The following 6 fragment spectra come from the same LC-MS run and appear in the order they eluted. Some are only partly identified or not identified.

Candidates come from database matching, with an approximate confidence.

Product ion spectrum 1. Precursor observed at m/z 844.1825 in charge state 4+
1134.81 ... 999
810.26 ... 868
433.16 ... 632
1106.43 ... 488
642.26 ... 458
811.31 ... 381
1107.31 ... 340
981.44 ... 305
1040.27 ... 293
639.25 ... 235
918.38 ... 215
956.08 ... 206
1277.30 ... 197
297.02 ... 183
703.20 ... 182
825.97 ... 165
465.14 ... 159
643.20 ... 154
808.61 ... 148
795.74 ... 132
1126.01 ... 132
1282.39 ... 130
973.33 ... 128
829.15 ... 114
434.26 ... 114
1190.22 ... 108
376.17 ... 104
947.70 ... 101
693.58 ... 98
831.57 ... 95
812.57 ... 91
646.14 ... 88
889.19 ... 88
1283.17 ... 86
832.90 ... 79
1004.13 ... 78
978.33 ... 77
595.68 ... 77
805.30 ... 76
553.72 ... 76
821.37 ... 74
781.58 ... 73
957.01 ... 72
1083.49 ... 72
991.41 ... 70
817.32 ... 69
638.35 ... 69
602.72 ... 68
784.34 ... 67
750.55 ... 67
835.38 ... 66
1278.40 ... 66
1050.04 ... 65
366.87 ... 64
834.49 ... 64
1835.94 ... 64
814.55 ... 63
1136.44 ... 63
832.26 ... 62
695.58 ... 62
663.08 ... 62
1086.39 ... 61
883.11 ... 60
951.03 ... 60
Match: [+229.1629]-GNLQPAPAQPPGDPAAQASVSN[+0.9840]GEDAGGGVGK[+229.1629]
Match probability: 0.85
Also possible: something unlisted (0.15)
Intensity explained: 63%
Assigned peaks:
1134.81 ... 999 <y23^2>
810.26 ... 868 <b6>
433.16 ... 632 <y2>
1106.43 ... 488 <b9>
642.26 ... 458 <b4>
811.31 ... 381 <b6 isotope>
1107.31 ... 340 <b9 isotope>
981.44 ... 305 <?>
1040.27 ... 293 <?>
639.25 ... 235 <y12^2>
918.38 ... 215 <?>
956.08 ... 206 <b18^2>
1277.30 ... 197 <y12>
297.02 ... 183 <?>
703.20 ... 182 <y6>
825.97 ... 165 <?>
465.14 ... 159 <?>
643.20 ... 154 <b4 isotope>
808.61 ... 148 <?>
795.74 ... 132 <?>
1126.01 ... 132 <y23-NH3^2 or y23-H2O^2>
1282.39 ... 130 <y26^2>
973.33 ... 128 <?>
829.15 ... 114 <?>
434.26 ... 114 <y2 isotope>
1190.22 ... 108 <y11 or y24-NH3^2>
376.17 ... 104 <y1>
947.70 ... 101 <?>
693.58 ... 98 <?>
831.57 ... 95 <y16^2>
812.57 ... 91 <?>
646.14 ... 88 <y5>
889.19 ... 88 <y8>
1283.17 ... 86 <?>
832.90 ... 79 <?>
1004.13 ... 78 <?>
978.33 ... 77 <b8>
595.68 ... 77 <y11^2>
805.30 ... 76 <?>
553.72 ... 76 <b9^2>
821.37 ... 74 <?>
781.58 ... 73 <?>
957.01 ... 72 <?>
1083.49 ... 72 <b21-H2O^2>
991.41 ... 70 <?>
817.32 ... 69 <?>
638.35 ... 69 <?>
602.72 ... 68 <?>
784.34 ... 67 <?>
750.55 ... 67 <?>
835.38 ... 66 <?>
1278.40 ... 66 <y12 isotope>
1050.04 ... 65 <?>
366.87 ... 64 <?>
834.49 ... 64 <?>
1835.94 ... 64 <?>
814.55 ... 63 <?>
1136.44 ... 63 <?>
832.26 ... 62 <?>
695.58 ... 62 <?>
663.08 ... 62 <?>
1086.39 ... 61 <y22^2>
883.11 ... 60 <?>
951.03 ... 60 <?>

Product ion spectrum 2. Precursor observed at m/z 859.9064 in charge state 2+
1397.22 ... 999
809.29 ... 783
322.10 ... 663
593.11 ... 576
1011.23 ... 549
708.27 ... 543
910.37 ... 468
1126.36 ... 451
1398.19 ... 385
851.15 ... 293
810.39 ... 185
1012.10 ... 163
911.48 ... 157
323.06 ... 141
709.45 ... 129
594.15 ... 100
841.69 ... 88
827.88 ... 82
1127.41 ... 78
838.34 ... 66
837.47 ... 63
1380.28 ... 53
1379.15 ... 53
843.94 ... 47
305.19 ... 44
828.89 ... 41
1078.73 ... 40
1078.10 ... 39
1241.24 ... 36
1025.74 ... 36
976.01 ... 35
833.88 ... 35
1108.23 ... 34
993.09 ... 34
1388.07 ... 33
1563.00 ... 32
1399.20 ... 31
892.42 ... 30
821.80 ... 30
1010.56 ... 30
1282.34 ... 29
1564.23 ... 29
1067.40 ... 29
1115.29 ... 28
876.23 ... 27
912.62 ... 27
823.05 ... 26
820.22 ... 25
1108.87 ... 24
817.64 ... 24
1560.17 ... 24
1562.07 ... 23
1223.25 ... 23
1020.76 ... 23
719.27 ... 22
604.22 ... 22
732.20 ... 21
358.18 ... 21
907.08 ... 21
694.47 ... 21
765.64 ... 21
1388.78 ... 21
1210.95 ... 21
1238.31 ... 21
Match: [+229.1629]-TFDTN[+0.9840]SDGTIDFR
Match probability: 0.99
Intensity explained: 59%
Assigned peaks:
1397.22 ... 999 <?>
809.29 ... 783 <b5>
322.10 ... 663 <y2>
593.11 ... 576 <b3>
1011.23 ... 549 <b7>
708.27 ... 543 <y6>
910.37 ... 468 <y8>
1126.36 ... 451 <y10>
1398.19 ... 385 <?>
851.15 ... 293 <?>
810.39 ... 185 <b5 isotope>
1012.10 ... 163 <b7 isotope>
911.48 ... 157 <y8 isotope>
323.06 ... 141 <?>
709.45 ... 129 <y6 isotope>
594.15 ... 100 <b3 isotope>
841.69 ... 88 <?>
827.88 ... 82 <?>
1127.41 ... 78 <y10 isotope>
838.34 ... 66 <?>
837.47 ... 63 <?>
1380.28 ... 53 <?>
1379.15 ... 53 <?>
843.94 ... 47 <?>
305.19 ... 44 <?>
828.89 ... 41 <?>
1078.73 ... 40 <?>
1078.10 ... 39 <?>
1241.24 ... 36 <?>
1025.74 ... 36 <?>
976.01 ... 35 <?>
833.88 ... 35 <?>
1108.23 ... 34 <?>
993.09 ... 34 <?>
1388.07 ... 33 <?>
1563.00 ... 32 <?>
1399.20 ... 31 <?>
892.42 ... 30 <y8-H2O>
821.80 ... 30 <?>
1010.56 ... 30 <?>
1282.34 ... 29 <?>
1564.23 ... 29 <?>
1067.40 ... 29 <?>
1115.29 ... 28 <?>
876.23 ... 27 <?>
912.62 ... 27 <?>
823.05 ... 26 <?>
820.22 ... 25 <?>
1108.87 ... 24 <?>
817.64 ... 24 <?>
1560.17 ... 24 <?>
1562.07 ... 23 <?>
1223.25 ... 23 <?>
1020.76 ... 23 <?>
719.27 ... 22 <?>
604.22 ... 22 <?>
732.20 ... 21 <?>
358.18 ... 21 <?>
907.08 ... 21 <?>
694.47 ... 21 <?>
765.64 ... 21 <?>
1388.78 ... 21 <?>
1210.95 ... 21 <?>
1238.31 ... 21 <?>

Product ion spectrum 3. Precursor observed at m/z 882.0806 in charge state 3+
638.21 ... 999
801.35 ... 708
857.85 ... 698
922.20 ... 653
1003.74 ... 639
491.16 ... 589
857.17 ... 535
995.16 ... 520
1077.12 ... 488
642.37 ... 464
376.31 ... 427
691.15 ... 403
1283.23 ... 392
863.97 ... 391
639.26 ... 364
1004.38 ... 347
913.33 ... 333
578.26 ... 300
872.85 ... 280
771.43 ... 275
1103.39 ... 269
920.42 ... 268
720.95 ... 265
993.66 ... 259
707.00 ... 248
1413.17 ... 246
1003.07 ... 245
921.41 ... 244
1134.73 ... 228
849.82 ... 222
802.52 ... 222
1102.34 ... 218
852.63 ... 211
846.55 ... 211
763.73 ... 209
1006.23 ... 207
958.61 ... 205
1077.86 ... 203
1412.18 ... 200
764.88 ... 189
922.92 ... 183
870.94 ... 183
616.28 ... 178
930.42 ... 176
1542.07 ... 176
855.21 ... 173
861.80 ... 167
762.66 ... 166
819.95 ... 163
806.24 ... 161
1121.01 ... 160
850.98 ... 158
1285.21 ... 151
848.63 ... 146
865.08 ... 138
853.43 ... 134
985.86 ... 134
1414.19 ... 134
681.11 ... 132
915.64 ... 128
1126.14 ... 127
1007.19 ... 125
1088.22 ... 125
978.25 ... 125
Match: [+229.1629]-NAYLNNSNYEEGDEYFDK[+229.1629] with an M+1 precursor
Match probability: 0.98
Intensity explained: 50%
Assigned peaks:
638.21 ... 999 <y3>
801.35 ... 708 <y4>
857.85 ... 698 <b13^2>
922.20 ... 653 <b14^2>
1003.74 ... 639 <b15^2>
491.16 ... 589 <y2>
857.17 ... 535 <?>
995.16 ... 520 <?>
1077.12 ... 488 <b16^2>
642.37 ... 464 <b9^2>
376.31 ... 427 <y1>
691.15 ... 403 <b4>
1283.23 ... 392 <?>
863.97 ... 391 <?>
639.26 ... 364 <y3 isotope>
1004.38 ... 347 <?>
913.33 ... 333 <?>
578.26 ... 300 <b3>
872.85 ... 280 <?>
771.43 ... 275 <b11^2>
1103.39 ... 269 <b8-NH3>
920.42 ... 268 <?>
720.95 ... 265 <?>
993.66 ... 259 <?>
707.00 ... 248 <b10^2>
1413.17 ... 246 <?>
1003.07 ... 245 <?>
921.41 ... 244 <?>
1134.73 ... 228 <b17^2>
849.82 ... 222 <?>
802.52 ... 222 <y4 isotope>
1102.34 ... 218 <y7>
852.63 ... 211 <?>
846.55 ... 211 <?>
763.73 ... 209 <?>
1006.23 ... 207 <b7>
958.61 ... 205 <?>
1077.86 ... 203 <?>
1412.18 ... 200 <?>
764.88 ... 189 <?>
922.92 ... 183 <?>
870.94 ... 183 <?>
616.28 ... 178 <y8^2>
930.42 ... 176 <y5>
1542.07 ... 176 <?>
855.21 ... 173 <?>
861.80 ... 167 <?>
762.66 ... 166 <?>
819.95 ... 163 <?>
806.24 ... 161 <?>
1121.01 ... 160 <?>
850.98 ... 158 <?>
1285.21 ... 151 <?>
848.63 ... 146 <?>
865.08 ... 138 <?>
853.43 ... 134 <?>
985.86 ... 134 <?>
1414.19 ... 134 <?>
681.11 ... 132 <y9^2>
915.64 ... 128 <?>
1126.14 ... 127 <?>
1007.19 ... 125 <b7 isotope>
1088.22 ... 125 <?>
978.25 ... 125 <?>

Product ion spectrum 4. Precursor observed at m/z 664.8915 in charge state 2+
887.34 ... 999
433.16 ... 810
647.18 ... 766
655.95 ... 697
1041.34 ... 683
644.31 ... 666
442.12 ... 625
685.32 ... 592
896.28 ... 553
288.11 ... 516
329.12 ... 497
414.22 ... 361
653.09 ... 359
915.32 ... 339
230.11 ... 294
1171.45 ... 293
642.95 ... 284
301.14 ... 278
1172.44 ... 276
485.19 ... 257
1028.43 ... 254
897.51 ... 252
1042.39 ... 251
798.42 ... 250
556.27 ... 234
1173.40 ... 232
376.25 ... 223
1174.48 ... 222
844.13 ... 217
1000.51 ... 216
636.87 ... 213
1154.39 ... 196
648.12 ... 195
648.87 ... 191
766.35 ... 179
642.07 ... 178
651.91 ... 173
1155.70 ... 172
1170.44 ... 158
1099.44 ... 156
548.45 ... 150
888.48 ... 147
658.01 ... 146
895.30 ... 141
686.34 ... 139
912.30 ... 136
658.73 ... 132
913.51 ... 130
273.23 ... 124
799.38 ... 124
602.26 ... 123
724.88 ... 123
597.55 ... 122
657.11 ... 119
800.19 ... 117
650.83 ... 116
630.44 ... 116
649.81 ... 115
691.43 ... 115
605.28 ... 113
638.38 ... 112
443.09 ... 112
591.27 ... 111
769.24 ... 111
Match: [+229.1629]-ALAAELNQ[+0.9840]LR
Match probability: 0.75
Also possible: [+229.1629]-ALAAELN[+0.9840]QLR (0.25)
Assigned peaks for the first candidate:
887.34 ... 999 <?>
433.16 ... 810 <?>
647.18 ... 766 <?>
655.95 ... 697 <precursor-H2O^2>
1041.34 ... 683 <?>
644.31 ... 666 <y5>
442.12 ... 625 <?>
685.32 ... 592 <b5>
896.28 ... 553 <?>
288.11 ... 516 <y2>
329.12 ... 497 <?>
414.22 ... 361 <b2>
653.09 ... 359 <?>
915.32 ... 339 <y8>
230.11 ... 294 <?>
1171.45 ... 293 <?>
642.95 ... 284 <?>
301.14 ... 278 <b1>
1172.44 ... 276 <?>
485.19 ... 257 <b3>
1028.43 ... 254 <y9>
897.51 ... 252 <?>
1042.39 ... 251 <?>
798.42 ... 250 <b6>
556.27 ... 234 <b4>
1173.40 ... 232 <?>
376.25 ... 223 <?>
1174.48 ... 222 <?>
844.13 ... 217 <?>
1000.51 ... 216 <?>
636.87 ... 213 <?>
1154.39 ... 196 <?>
648.12 ... 195 <?>
648.87 ... 191 <?>
766.35 ... 179 <?>
642.07 ... 178 <?>
651.91 ... 173 <?>
1155.70 ... 172 <?>
1170.44 ... 158 <?>
1099.44 ... 156 <?>
548.45 ... 150 <?>
888.48 ... 147 <?>
658.01 ... 146 <?>
895.30 ... 141 <?>
686.34 ... 139 <b5 isotope>
912.30 ... 136 <?>
658.73 ... 132 <?>
913.51 ... 130 <?>
273.23 ... 124 <a1>
799.38 ... 124 <b6 isotope>
602.26 ... 123 <?>
724.88 ... 123 <?>
597.55 ... 122 <?>
657.11 ... 119 <?>
800.19 ... 117 <?>
650.83 ... 116 <?>
630.44 ... 116 <?>
649.81 ... 115 <?>
691.43 ... 115 <?>
605.28 ... 113 <?>
638.38 ... 112 <?>
443.09 ... 112 <?>
591.27 ... 111 <?>
769.24 ... 111 <?>

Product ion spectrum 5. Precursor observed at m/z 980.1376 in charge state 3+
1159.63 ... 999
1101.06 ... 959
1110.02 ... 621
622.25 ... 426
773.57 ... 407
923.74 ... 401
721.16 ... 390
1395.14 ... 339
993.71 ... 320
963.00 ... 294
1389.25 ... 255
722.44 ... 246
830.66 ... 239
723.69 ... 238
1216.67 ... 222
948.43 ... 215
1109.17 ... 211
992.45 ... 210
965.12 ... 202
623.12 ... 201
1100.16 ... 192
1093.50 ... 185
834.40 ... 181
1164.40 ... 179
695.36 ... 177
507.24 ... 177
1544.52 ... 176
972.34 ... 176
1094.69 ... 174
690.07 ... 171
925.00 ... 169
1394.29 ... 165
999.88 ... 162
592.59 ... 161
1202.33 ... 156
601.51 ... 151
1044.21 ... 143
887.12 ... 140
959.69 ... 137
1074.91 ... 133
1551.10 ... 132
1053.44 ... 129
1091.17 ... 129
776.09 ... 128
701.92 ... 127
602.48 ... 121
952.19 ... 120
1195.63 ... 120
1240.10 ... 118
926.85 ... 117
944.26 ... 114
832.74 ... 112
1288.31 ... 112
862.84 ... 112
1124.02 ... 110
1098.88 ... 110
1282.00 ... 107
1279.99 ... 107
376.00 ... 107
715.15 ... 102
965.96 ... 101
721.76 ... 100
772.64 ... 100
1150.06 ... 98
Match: [+229.1629]-HTQESC[+57.0215]ETWGVN[+0.9840]GETGTLVDMK[+229.1629]
Match probability: 0.70
Also possible: [+229.1629]-HTQ[+0.9840]ESC[+57.0215]ETWGVNGETGTLVDMK[+229.1629] (0.10); something unlisted (0.20)
Assigned peaks for the first candidate:
1159.63 ... 999 <?>
1101.06 ... 959 <?>
1110.02 ... 621 <?>
622.25 ... 426 <y3>
773.57 ... 407 <?>
923.74 ... 401 <b14^2>
721.16 ... 390 <y4>
1395.14 ... 339 <?>
993.71 ... 320 <?>
963.00 ... 294 <?>
1389.25 ... 255 <?>
722.44 ... 246 <?>
830.66 ... 239 <?>
723.69 ... 238 <?>
1216.67 ... 222 <b20^2>
948.43 ... 215 <?>
1109.17 ... 211 <?>
992.45 ... 210 <y7>
965.12 ... 202 <?>
623.12 ... 201 <y3 isotope>
1100.16 ... 192 <?>
1093.50 ... 185 <y8>
834.40 ... 181 <y5>
1164.40 ... 179 <?>
695.36 ... 177 <?>
507.24 ... 177 <y2>
1544.52 ... 176 <b11>
972.34 ... 176 <b6>
1094.69 ... 174 <?>
690.07 ... 171 <?>
925.00 ... 169 <?>
1394.29 ... 165 <?>
999.88 ... 162 <?>
592.59 ... 161 <?>
1202.33 ... 156 <b8>
601.51 ... 151 <?>
1044.21 ... 143 <?>
887.12 ... 140 <?>
959.69 ... 137 <?>
1074.91 ... 133 <?>
1551.10 ... 132 <?>
1053.44 ... 129 <?>
1091.17 ... 129 <?>
776.09 ... 128 <y13^2>
701.92 ... 127 <?>
602.48 ... 121 <?>
952.19 ... 120 <?>
1195.63 ... 120 <?>
1240.10 ... 118 <?>
926.85 ... 117 <?>
944.26 ... 114 <?>
832.74 ... 112 <?>
1288.31 ... 112 <?>
862.84 ... 112 <?>
1124.02 ... 110 <?>
1098.88 ... 110 <?>
1282.00 ... 107 <b21^2>
1279.99 ... 107 <?>
376.00 ... 107 <?>
715.15 ... 102 <?>
965.96 ... 101 <?>
721.76 ... 100 <?>
772.64 ... 100 <b11^2>
1150.06 ... 98 <b19-H2O^2>

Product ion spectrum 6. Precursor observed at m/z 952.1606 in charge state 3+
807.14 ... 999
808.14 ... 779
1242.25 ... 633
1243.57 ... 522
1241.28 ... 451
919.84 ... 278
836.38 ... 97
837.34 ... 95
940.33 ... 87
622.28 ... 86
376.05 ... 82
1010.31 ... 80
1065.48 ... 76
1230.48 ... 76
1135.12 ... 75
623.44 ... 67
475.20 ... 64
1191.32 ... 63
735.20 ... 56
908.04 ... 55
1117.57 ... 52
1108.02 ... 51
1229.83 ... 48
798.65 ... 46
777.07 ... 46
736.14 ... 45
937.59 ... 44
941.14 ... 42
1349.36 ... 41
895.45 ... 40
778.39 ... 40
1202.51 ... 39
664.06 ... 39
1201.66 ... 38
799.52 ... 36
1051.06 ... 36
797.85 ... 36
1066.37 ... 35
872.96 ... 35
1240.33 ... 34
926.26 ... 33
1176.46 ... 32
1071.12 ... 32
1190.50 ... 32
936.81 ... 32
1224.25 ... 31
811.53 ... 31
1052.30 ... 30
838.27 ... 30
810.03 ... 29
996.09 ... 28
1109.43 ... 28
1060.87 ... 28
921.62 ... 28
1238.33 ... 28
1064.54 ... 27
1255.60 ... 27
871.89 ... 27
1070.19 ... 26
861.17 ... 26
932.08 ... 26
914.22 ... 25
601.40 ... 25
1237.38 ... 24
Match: [+229.1629]-ENGPALEEGDPGQEHDITLFVK[+229.1629] with an M+1 precursor
Match probability: 0.80
Also possible: [+229.1629]-EN[+0.9840]GPALEEGDPGQEHDITLFVK[+229.1629] (0.10)
Assigned peaks for the first candidate:
807.14 ... 999 <y12^2>
808.14 ... 779 <?>
1242.25 ... 633 <?>
1243.57 ... 522 <?>
1241.28 ... 451 <b10>
919.84 ... 278 <?>
836.38 ... 97 <y5>
837.34 ... 95 <?>
940.33 ... 87 <b7>
622.28 ... 86 <y3>
376.05 ... 82 <y1>
1010.31 ... 80 <?>
1065.48 ... 76 <?>
1230.48 ... 76 <?>
1135.12 ... 75 <?>
623.44 ... 67 <?>
475.20 ... 64 <y2>
1191.32 ... 63 <?>
735.20 ... 56 <?>
908.04 ... 55 <?>
1117.57 ... 52 <?>
1108.02 ... 51 <?>
1229.83 ... 48 <?>
798.65 ... 46 <?>
777.07 ... 46 <?>
736.14 ... 45 <?>
937.59 ... 44 <?>
941.14 ... 42 <b7 isotope>
1349.36 ... 41 <?>
895.45 ... 40 <b15^2>
778.39 ... 40 <?>
1202.51 ... 39 <?>
664.06 ... 39 <?>
1201.66 ... 38 <y8>
799.52 ... 36 <?>
1051.06 ... 36 <?>
797.85 ... 36 <?>
1066.37 ... 35 <?>
872.96 ... 35 <?>
1240.33 ... 34 <?>
926.26 ... 33 <?>
1176.46 ... 32 <?>
1071.12 ... 32 <?>
1190.50 ... 32 <?>
936.81 ... 32 <?>
1224.25 ... 31 <?>
811.53 ... 31 <?>
1052.30 ... 30 <?>
838.27 ... 30 <?>
810.03 ... 29 <?>
996.09 ... 28 <?>
1109.43 ... 28 <b9-NH3>
1060.87 ... 28 <?>
921.62 ... 28 <?>
1238.33 ... 28 <?>
1064.54 ... 27 <y7>
1255.60 ... 27 <?>
871.89 ... 27 <?>
1070.19 ... 26 <?>
861.17 ... 26 <?>
932.08 ... 26 <?>
914.22 ... 25 <?>
601.40 ... 25 <?>
1237.38 ... 24 <?>

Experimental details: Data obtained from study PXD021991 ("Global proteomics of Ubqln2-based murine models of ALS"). Species listed for the study: Homo sapiens and Mus musculus. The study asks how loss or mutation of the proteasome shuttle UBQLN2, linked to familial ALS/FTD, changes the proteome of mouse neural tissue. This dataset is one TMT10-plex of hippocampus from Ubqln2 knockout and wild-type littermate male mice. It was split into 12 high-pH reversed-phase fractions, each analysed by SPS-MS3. The sample: material: hippocampus; tmt channels: Ubqln2 knockout and wild type littermates mixed; method: TMT10-plex SPS-MS3, Orbitrap Fusion; fraction: 9. Cleavage enzyme: trypsin. Tandem mass spectra were obtained by CID. Fragment m/z values are accurate only to about 0.5.